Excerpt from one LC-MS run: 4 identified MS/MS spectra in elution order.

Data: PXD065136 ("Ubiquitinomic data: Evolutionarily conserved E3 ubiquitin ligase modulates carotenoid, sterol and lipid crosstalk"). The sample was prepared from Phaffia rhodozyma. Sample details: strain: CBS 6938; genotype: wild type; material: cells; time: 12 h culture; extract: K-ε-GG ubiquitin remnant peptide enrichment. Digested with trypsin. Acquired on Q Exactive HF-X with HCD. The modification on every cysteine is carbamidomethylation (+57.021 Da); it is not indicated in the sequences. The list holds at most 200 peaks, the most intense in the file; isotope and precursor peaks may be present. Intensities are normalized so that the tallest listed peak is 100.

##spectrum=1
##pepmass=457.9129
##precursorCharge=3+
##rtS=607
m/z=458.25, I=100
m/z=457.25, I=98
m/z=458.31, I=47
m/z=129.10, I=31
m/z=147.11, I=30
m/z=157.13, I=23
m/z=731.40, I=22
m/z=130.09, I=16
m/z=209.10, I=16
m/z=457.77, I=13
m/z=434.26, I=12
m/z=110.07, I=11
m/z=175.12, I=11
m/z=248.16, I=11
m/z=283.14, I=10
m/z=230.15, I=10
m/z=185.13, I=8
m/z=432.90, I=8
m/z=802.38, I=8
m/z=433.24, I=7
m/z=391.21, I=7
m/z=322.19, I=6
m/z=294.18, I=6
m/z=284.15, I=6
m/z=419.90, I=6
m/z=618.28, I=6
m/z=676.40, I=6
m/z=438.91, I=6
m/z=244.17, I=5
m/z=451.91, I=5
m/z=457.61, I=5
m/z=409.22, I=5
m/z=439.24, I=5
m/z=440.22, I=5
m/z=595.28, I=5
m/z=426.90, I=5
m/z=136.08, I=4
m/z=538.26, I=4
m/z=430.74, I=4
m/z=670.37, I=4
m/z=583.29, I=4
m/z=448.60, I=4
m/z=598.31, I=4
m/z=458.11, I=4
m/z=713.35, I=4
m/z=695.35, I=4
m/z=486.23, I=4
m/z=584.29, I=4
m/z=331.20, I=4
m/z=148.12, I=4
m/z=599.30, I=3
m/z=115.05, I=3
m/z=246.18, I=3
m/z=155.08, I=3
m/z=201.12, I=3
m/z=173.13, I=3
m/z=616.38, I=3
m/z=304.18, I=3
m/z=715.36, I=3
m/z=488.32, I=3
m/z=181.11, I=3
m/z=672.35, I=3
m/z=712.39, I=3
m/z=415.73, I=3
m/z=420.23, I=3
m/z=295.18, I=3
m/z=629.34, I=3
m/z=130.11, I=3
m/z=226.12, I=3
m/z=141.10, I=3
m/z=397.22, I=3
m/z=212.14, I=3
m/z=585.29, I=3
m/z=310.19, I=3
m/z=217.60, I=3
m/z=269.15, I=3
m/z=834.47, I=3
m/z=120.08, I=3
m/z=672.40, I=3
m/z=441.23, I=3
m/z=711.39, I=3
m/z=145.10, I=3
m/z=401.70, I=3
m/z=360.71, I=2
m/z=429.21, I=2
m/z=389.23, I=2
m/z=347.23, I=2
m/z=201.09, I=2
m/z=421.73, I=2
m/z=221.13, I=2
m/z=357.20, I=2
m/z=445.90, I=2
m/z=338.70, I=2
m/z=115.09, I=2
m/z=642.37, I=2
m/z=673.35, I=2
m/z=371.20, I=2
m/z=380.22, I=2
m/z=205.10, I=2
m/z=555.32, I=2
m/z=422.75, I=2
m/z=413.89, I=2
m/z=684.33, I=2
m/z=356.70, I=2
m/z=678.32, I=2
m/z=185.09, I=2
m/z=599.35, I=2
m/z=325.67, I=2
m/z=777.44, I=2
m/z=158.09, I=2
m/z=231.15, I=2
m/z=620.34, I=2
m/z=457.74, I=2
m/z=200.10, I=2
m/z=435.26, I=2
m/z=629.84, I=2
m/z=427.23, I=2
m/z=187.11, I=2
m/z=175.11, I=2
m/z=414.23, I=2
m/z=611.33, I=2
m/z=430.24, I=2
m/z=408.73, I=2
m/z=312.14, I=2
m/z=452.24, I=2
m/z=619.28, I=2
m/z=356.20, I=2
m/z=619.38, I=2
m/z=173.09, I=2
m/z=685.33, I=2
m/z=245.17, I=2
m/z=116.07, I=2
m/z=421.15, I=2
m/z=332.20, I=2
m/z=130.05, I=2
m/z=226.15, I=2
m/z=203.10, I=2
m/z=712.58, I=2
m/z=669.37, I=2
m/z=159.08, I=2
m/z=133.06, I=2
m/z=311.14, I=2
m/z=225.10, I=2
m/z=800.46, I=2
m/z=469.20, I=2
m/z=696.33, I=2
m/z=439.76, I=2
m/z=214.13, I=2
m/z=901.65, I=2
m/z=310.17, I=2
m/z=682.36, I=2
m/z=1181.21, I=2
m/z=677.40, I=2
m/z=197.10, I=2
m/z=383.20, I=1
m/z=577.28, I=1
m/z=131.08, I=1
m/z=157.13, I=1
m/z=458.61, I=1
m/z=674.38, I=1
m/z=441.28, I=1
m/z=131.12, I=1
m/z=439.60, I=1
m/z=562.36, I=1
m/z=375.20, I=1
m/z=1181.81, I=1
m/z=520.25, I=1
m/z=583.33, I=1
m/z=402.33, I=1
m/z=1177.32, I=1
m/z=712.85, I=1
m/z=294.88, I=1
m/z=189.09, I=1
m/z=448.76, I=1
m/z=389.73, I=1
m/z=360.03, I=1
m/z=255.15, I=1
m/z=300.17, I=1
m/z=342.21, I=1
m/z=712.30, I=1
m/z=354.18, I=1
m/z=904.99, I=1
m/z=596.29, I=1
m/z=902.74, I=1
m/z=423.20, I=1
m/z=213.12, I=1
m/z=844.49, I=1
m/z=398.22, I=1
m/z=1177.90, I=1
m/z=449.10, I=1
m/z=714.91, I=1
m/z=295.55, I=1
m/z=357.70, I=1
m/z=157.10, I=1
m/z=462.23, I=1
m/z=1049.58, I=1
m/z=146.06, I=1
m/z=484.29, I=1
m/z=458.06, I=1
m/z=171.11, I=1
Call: HAISEGTK[GG]SVTK
Posterior probability: 99%
Calculated mass: 1370.7154 Da; Order taken from the database: H1-A2
Annotation: imm(H) = 110.07, y2-NH3^2 = 116.07, y1-H2O = 129.10, y1-NH3 = 130.09, y1-H2O M+1 = 130.11, y1 = 147.11, y1 M+1 = 148.12, a2 = 181.11, b2 = 209.10, y2-H2O = 230.15, y2-H2O M+1 = 231.15, y2 = 248.16, b3-H2O = 304.18, b3 = 322.19, y5^2 = 338.70, y3 = 347.23, y6-H2O^2 = 380.22, y6^2 = 389.23, y6^2 M+1 = 389.73, b4-H2O = 391.21, y7-H2O^2 = 408.73, b4 = 409.22, y4 = 434.26, y4 M+1 = 435.26, prec-H2O^3 = 451.91, prec-H2O^3 M+1 = 452.24, b5-H2O = 520.25, b5 = 538.26, b6-H2O = 577.28, b6 = 595.28, b6 M+1 = 596.29, y5 = 676.40, y5 M+1 = 677.40, b7-H2O = 678.32, b7 = 696.33, y6 = 777.44, y7 = 834.47

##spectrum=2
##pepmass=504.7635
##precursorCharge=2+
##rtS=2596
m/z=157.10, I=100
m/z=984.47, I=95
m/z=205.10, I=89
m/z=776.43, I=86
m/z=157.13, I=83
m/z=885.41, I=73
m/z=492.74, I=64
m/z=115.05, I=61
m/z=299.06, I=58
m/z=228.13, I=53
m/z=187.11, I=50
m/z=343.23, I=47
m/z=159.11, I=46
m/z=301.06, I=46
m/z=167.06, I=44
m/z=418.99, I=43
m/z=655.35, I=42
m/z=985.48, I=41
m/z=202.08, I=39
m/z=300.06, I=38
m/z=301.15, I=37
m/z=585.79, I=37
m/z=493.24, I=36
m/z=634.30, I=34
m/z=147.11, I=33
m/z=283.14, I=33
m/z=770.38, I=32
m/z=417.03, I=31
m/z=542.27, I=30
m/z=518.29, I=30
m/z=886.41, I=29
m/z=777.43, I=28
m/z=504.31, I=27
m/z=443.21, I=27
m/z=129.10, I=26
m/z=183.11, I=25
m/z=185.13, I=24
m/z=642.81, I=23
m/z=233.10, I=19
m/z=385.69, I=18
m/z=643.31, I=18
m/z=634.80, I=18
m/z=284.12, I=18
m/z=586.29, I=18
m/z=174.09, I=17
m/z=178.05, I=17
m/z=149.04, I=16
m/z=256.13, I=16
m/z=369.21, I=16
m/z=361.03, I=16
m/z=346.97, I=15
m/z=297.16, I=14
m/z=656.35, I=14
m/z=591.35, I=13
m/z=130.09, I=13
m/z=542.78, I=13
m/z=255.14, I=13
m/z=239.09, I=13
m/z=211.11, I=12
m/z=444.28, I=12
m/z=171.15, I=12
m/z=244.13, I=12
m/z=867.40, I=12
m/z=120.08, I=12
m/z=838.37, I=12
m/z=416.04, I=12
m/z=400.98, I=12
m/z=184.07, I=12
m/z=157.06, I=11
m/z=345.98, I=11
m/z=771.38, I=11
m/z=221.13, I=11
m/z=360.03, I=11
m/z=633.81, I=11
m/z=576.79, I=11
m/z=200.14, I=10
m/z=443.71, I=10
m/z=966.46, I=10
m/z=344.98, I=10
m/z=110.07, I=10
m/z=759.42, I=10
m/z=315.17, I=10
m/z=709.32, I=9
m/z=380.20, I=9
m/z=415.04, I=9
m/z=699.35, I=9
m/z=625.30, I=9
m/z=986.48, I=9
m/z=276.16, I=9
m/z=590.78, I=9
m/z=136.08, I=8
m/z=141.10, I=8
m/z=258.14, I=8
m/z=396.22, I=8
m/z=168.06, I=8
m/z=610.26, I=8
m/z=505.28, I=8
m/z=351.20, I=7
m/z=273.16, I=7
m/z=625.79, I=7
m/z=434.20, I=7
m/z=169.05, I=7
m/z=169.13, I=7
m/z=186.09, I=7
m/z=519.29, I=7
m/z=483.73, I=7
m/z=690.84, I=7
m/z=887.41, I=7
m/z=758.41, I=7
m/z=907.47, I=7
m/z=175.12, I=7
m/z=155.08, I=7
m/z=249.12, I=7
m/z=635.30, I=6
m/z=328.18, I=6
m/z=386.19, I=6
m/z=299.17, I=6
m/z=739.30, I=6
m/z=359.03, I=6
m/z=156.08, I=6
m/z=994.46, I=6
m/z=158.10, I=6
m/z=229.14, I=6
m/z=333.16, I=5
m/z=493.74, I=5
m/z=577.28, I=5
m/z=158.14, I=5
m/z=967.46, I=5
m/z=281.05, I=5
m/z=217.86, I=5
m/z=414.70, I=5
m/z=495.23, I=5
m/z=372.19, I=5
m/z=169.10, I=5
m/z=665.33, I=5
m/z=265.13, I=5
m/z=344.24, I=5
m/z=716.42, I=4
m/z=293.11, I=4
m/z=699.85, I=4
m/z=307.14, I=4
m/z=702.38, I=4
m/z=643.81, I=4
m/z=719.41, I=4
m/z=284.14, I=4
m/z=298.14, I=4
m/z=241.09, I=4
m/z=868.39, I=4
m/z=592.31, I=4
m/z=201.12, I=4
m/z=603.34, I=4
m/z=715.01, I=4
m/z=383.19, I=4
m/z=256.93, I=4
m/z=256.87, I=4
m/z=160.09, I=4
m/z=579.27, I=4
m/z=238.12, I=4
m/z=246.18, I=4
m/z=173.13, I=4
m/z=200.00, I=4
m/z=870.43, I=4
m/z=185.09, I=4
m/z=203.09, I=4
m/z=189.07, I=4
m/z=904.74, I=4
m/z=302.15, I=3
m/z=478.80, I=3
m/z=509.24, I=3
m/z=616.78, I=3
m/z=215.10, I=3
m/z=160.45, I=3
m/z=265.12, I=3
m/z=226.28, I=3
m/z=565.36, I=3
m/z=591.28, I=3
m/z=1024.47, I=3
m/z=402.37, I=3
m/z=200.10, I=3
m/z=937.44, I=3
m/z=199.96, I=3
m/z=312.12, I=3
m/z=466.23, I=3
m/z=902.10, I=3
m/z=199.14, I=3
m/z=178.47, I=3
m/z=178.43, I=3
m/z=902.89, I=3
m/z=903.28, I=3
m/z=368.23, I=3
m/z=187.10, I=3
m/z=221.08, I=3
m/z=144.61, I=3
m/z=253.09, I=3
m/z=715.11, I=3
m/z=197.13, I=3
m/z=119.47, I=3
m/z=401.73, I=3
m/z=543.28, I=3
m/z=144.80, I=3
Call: TMGQFTPVK
Posterior probability: 99%
Calculated mass: 1007.5110 Da; Order taken from the database: none
Annotation: imm(F) = 120.08, y1-H2O = 129.10, y1-NH3 = 130.09, y1 = 147.11, a2 = 205.10, b2 = 233.10, y2 = 246.18, y3 = 343.23, y3 M+1 = 344.24, y6-H2O^2 = 351.20, y7-NH3^2 = 380.20, y4 = 444.28, y5 = 591.35, y6-NH3 = 702.38, y6 = 719.41, y7-H2O = 758.41, y7 = 776.43, y7 M+1 = 777.43, y8 = 907.47

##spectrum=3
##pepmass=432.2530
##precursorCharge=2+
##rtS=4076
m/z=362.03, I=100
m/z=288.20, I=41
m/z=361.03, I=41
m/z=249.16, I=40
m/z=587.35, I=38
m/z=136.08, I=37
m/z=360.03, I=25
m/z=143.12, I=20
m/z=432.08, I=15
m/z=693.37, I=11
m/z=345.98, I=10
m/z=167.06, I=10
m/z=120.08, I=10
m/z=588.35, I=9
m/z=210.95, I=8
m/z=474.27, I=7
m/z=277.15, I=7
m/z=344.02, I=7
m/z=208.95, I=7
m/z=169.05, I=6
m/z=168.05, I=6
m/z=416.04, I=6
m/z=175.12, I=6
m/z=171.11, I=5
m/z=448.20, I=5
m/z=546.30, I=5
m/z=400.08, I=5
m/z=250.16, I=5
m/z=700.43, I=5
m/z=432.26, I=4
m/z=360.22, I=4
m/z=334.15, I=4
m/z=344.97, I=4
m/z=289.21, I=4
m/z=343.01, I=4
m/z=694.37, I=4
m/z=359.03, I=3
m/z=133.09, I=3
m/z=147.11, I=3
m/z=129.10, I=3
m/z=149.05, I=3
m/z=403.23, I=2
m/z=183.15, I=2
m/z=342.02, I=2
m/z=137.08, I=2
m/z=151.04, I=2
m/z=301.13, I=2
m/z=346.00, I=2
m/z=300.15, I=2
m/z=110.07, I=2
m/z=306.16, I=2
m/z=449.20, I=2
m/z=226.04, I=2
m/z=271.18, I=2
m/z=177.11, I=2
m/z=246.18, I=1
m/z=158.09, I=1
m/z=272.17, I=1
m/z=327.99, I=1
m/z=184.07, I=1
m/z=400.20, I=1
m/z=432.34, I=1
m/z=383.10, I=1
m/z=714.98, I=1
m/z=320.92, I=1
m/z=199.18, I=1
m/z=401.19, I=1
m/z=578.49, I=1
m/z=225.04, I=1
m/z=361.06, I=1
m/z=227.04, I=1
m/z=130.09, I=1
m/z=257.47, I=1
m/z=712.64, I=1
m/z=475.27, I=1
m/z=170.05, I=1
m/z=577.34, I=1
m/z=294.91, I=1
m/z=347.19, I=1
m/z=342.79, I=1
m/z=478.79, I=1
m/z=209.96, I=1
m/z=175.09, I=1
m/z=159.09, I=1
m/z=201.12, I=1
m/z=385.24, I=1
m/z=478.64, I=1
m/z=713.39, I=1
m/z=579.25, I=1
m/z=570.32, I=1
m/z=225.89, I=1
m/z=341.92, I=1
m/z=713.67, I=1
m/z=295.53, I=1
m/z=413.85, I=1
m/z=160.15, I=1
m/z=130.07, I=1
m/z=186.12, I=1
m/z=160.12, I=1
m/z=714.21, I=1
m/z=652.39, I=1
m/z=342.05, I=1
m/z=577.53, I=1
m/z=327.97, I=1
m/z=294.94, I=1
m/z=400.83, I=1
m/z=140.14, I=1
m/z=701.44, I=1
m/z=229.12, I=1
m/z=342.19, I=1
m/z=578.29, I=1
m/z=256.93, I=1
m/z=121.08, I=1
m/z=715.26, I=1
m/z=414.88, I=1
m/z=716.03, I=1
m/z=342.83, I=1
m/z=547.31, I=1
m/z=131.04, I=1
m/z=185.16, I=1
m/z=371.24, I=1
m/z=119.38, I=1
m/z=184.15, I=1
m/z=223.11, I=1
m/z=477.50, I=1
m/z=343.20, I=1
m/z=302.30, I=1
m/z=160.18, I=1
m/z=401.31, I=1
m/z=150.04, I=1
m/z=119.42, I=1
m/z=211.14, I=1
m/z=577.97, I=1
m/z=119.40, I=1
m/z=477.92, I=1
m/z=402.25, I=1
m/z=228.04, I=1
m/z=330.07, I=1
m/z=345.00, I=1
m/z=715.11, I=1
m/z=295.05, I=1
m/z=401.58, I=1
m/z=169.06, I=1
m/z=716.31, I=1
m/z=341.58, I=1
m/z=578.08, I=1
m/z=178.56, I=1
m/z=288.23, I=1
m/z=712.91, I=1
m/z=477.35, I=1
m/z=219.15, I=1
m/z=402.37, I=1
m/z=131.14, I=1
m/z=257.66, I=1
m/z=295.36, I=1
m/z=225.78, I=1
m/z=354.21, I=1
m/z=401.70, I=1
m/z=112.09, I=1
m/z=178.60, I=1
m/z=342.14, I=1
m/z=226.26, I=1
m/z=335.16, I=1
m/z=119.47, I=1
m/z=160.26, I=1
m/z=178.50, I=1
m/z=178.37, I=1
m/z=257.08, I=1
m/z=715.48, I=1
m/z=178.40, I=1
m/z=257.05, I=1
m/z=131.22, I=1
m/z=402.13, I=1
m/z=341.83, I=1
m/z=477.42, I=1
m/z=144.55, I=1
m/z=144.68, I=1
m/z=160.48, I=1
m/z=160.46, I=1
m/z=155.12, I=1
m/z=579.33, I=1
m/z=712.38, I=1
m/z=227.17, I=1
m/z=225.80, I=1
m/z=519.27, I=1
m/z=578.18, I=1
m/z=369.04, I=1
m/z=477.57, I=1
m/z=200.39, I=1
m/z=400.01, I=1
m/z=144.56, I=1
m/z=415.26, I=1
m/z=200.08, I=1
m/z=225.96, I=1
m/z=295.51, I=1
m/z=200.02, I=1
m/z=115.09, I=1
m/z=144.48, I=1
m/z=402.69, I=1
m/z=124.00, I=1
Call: YILADLR
Posterior probability: 99%
Calculated mass: 862.4913 Da; Order taken from the database: none
Annotation: imm(R-NH3) = 112.09, imm(Y) = 136.08, imm(Y) M+1 = 137.08, y1-NH3 = 158.09, y1 = 175.12, a2 = 249.16, a2 M+1 = 250.16, y2-NH3 = 271.18, b2 = 277.15, y2 = 288.20, y2 M+1 = 289.21, internal LAD = 300.15, y3 = 403.23, y4 = 474.27, y4 M+1 = 475.27, y5-NH3 = 570.32, y5 = 587.35, y5 M+1 = 588.35, y6 = 700.43, y6 M+1 = 701.44

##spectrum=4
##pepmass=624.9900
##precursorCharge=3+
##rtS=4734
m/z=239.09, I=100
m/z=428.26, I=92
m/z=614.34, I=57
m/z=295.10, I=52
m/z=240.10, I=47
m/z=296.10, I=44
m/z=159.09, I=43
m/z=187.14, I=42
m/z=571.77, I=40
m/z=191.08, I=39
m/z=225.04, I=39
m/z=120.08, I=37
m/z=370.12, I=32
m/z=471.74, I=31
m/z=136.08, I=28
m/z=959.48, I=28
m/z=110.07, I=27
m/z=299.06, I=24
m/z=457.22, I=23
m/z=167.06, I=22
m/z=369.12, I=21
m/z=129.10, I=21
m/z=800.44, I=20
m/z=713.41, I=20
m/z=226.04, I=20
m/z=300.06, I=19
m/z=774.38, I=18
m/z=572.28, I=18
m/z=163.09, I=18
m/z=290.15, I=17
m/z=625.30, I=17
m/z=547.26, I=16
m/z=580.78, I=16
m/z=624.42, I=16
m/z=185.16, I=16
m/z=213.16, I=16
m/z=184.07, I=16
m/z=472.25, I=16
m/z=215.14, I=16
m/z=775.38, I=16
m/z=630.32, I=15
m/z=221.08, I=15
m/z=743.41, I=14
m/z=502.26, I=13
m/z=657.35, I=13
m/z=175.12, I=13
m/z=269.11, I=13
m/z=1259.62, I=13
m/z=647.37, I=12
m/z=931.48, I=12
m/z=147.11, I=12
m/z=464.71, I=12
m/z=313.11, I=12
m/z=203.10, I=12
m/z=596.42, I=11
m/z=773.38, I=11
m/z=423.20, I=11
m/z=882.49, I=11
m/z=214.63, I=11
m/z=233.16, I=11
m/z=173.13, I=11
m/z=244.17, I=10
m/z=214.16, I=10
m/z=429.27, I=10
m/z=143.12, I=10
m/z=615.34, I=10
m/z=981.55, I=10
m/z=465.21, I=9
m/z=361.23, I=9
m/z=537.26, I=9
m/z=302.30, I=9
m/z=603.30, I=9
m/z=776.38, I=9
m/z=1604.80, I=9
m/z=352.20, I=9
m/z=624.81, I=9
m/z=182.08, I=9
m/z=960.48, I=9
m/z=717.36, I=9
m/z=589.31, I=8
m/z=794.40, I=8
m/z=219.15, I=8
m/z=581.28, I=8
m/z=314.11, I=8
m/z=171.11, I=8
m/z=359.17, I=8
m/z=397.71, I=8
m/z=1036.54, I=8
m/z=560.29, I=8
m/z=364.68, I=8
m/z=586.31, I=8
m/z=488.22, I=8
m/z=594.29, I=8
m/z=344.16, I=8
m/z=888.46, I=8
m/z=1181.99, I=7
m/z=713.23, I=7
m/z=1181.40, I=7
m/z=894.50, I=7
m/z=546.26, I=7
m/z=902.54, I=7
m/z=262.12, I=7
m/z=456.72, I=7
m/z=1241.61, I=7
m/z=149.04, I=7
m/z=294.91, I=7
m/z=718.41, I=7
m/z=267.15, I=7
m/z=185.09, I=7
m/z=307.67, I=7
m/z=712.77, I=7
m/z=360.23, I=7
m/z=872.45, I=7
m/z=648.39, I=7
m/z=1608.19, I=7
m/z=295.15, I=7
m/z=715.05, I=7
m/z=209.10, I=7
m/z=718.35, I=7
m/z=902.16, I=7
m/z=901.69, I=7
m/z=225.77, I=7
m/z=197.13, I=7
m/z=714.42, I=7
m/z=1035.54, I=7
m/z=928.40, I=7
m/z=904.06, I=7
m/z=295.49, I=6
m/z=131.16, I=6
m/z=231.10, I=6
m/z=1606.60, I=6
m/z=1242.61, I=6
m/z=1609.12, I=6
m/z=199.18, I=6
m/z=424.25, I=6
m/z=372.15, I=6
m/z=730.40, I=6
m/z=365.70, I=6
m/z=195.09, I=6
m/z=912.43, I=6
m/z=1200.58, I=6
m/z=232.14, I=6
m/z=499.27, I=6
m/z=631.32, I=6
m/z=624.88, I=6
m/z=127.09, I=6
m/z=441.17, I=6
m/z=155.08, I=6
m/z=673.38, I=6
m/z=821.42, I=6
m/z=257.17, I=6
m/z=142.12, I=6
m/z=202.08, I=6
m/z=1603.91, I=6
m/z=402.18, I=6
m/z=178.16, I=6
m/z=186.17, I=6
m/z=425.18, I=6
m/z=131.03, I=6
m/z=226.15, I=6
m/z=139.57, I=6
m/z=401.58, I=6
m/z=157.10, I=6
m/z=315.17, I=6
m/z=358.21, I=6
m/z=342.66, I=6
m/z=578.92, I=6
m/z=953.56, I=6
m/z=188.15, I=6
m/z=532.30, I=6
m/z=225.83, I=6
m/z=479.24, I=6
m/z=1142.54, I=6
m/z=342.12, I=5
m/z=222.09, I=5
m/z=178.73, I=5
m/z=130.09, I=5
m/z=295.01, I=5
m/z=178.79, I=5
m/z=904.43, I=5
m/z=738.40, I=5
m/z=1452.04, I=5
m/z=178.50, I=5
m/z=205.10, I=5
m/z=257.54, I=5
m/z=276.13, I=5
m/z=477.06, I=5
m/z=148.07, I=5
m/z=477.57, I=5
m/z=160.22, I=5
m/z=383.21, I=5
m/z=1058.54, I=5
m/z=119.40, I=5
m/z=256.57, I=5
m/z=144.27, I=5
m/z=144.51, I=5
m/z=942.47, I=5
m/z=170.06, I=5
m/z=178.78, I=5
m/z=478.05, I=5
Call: TLHAHLGPDMSVWPVGR
Posterior probability: 99%
Calculated mass: 1871.9465 Da; Order taken from the database: T1-L2, A4-H5, P8-D9, P14-V15
Annotation: imm(H) = 110.07, imm(W) = 159.09, y1 = 175.12, a2 = 187.14, a2 M+1 = 188.15, b2-H2O = 197.13, y4^2 = 214.63, b2 = 215.14, y2 = 232.14, y5^2 = 307.67, b3 = 352.20, b7^2 = 365.70, internal VWP = 383.21, y4 = 428.26, y4 M+1 = 429.27, b9^2 = 471.74, b9^2 M+1 = 472.25, a5 = 532.30, b10^2 = 537.26, b5 = 560.29, b11-H2O^2 = 571.77, b11-H2O^2 M+1 = 572.28, b11^2 = 580.78, b11^2 M+1 = 581.28, y5 = 614.34, y5 M+1 = 615.34, b12^2 = 630.32, b6 = 673.38, y6 = 713.41, y6 M+1 = 714.42, y13-NH3^2 = 717.36, b7 = 730.40, y7 = 800.44, b15^2 = 821.42, y8 = 931.48, b9 = 942.47, b11-H2O = 1142.54, y11 = 1200.58, b12-H2O = 1241.61, b12-H2O M+1 = 1242.61, b12 = 1259.62